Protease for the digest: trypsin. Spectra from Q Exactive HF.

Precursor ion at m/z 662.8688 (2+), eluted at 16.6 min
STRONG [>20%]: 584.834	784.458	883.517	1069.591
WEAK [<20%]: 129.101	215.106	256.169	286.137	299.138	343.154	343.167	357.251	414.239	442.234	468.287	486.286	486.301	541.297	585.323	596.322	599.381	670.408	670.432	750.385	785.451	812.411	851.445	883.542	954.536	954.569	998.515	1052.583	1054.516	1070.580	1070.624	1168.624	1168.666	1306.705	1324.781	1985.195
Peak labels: 357.251 -> y3 | 486.286 -> y4 | 599.381 -> y5 | 670.408 -> y6 | 784.458 -> y7 | 883.517 -> y8 | 954.569 -> y9 | 1069.591 -> y10 | 1168.666 -> y11 | 584.834 -> y11²⁺ | 256.169 -> b3 | 442.234 -> b5 | 541.297 -> b6 | 468.287 -> y4-H2O | 1052.583 -> y10-NH3 | 129.101 -> a2 | 414.239 -> a5
Best candidate: GVVDAVNALEPIK (90%)
Theoretical neutral mass: 1323.7398 Da
Matched intensity: 72%
Bond coverage: 9 of 12
Protein: Glutathione S-transferase S1 (GstS1, P41043)
Residues: 226-238
Protein's organism: Drosophila melanogaster
Measured neutral mass: 1323.723 Da